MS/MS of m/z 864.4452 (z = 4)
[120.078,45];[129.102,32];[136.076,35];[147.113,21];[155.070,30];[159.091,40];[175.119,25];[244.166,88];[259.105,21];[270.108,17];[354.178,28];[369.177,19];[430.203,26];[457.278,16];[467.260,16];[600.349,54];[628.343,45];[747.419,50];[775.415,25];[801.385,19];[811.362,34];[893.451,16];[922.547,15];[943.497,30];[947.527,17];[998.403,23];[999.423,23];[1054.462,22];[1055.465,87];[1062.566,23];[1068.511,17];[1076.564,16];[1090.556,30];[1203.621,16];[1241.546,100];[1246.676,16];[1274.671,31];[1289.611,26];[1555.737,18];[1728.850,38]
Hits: no peptide assigned

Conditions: Source species: Candidatus Methylomirabilis lanthanidiphila. Sample conditions: material: enriched S-layer patches from bioreactor enrichment culture; medium: nitrite mineral medium with methane; extract: S-layer enrichment (SDS boiling, ultracentrifugation). Digest: trypsin. These spectra were measured on Q Exactive.